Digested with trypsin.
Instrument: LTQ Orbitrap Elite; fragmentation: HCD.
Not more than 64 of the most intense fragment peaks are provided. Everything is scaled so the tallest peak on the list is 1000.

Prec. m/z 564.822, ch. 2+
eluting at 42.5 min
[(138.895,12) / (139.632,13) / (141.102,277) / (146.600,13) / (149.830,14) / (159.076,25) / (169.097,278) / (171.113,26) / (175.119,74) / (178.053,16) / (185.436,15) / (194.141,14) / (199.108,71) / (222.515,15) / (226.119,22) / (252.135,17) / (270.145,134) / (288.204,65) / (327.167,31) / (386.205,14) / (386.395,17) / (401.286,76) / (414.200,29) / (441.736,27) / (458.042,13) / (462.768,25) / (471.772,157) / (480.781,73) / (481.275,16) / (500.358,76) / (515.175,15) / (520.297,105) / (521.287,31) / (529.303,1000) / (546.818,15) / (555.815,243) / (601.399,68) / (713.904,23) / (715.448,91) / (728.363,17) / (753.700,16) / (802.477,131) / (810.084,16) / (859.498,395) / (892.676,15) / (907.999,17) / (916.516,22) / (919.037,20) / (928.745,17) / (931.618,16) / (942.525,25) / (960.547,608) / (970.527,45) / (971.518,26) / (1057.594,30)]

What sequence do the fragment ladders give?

The precursor m/z of 564.822 at charge 2+ translates to a neutral mass of 1127.629 Da.

y ladder as read from the C-terminus, with water plus a proton (19.018) as the base:
y1 175.119: +156.101 = R
y2 288.204: +113.085 = L/I
y3 401.286: +113.082 = L/I
y4 500.358: +99.072 = V
y5 601.399: +101.041 = T
y6 715.448: +114.049 = N
y7 802.477: +87.029 = S
y8 859.498: +57.021 = G
y9 960.547: +101.049 = T
y10 1057.594: +97.047 = P
From the last y ion to the intact peptide (MH+): 71.04 = A

b series, read from the N-terminus, starting from a proton (1.007):
b2 169.097: +168.090 = tentatively A + P, order unknown
b3 270.145: +101.048 = T
b4 327.167: +57.022 = G
b5 414.200: +87.033 = S
b 728.363: +314.163 = tentatively K + W, order unknown
MH+ minus water minus the last b ion: 382.26 = a gap, left open

Matched peptide: APTGSNTVLLR. Calculated mass: 1127.630 Da. Caveat: nothing in these steps tells L from I.

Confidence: 99%
Peak labels: y1 = 175.12; y2 = 288.20; y3 = 401.29; y4 = 500.36; y5 = 601.40; y6 = 715.45; y7 = 802.48; y8 = 859.50; y9 = 960.55; y9(2+) = 480.78; y10 = 1057.59; y10(2+) = 529.30; b2 = 169.10; b3 = 270.15; b4 = 327.17; b5 = 414.20; b8 = 728.36; y9-18 = 942.53; y9-18(2+) = 471.77; y10-18(2+) = 520.30; b3-18 = 252.14; a2 = 141.10; a5 = 386.21; precursor-18(2+) = 555.82; internal TG = 159.08; internal PT-28 = 171.11; internal PT = 199.11